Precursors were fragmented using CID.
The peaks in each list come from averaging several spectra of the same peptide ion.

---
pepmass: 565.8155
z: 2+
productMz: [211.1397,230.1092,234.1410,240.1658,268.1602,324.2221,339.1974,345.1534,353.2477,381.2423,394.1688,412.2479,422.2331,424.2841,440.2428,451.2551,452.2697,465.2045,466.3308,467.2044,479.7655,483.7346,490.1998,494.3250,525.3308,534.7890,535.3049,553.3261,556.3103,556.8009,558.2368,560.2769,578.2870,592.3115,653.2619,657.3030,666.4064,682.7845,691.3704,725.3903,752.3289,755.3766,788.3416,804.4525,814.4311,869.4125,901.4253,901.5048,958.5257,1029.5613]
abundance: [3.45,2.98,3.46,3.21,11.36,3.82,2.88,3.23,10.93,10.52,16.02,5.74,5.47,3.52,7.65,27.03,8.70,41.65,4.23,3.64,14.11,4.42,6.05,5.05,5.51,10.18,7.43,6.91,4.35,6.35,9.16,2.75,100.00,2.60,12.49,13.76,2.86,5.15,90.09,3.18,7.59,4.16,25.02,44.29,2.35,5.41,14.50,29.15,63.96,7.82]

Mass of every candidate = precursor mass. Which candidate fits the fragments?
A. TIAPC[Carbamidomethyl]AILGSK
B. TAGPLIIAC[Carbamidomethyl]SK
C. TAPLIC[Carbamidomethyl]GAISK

The answer is B, TAGPLIIAC[Carbamidomethyl]SK. For the b and y ions, the match counts are 2 for A, 15 for B and 4 for C.

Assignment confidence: 99%
Ions assigned: 234.1410 y2, 394.1688 y3, 465.2045 y4, 578.2870 y5, 691.3704 y6, 804.4525 y7, 901.5048 y8, 451.2551 y8++, 958.5257 y9, 479.7655 y9++, 1029.5613 y10, 230.1092 b3, 440.2428 b5, 553.3261 b6, 666.4064 b7, 560.2769 y5-H2O, 422.2331 b5-H2O, 412.2479 a5, 525.3308 a6, 556.8009 precursor-H2O++, 211.1397 int(PL), 268.1602 int(GPL), 324.2221 int(PLI), 339.1974 int(AGPL), 345.1534 int(IAC[Carbamidomethyl]), 381.2423 int(GPLI)